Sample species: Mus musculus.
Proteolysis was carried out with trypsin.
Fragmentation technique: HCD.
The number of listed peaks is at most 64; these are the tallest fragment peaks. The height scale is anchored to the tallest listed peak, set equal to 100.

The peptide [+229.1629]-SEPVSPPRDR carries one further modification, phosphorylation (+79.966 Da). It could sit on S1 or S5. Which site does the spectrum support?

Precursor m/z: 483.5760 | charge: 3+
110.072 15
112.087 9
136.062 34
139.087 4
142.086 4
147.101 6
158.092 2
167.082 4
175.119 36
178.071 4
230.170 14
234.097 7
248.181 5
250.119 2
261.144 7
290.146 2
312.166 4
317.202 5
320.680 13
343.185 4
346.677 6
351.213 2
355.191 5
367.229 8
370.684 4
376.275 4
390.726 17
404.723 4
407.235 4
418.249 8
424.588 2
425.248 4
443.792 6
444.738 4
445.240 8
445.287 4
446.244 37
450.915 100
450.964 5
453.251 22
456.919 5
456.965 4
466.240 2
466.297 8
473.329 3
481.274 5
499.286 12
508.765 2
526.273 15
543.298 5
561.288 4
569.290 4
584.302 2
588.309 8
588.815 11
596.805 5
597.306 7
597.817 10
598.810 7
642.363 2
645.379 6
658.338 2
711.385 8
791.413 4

The modification is placed on S5, which gives [+229.1629]-SEPVS[+79.9663]PPRDR. The evidence from b1 at 317.202 and b4 at 642.363 fits S5 and not S1.

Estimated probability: 0.99
Annotation: 175.12 = y1, 290.15 = y2, 320.68 = y5++, 317.20 = b1, 446.24 = b2, 543.30 = b3, 642.36 = b4, 158.09 = y1-NH3, 526.27 = y4-NH3, 312.17 = y5-NH3++, 355.19 = y6-H3PO4++, 404.72 = y7-H3PO4++, 453.25 = y8-H3PO4++, 711.39 = b5-H3PO4, 588.82 = b9-H3PO4++, 418.25 = a2, 450.92 = parent-H3PO4+++, 351.21 = internal PPR, 466.24 = internal PPRD, 112.09 = imm(R-NH3), 230.17 = tag ion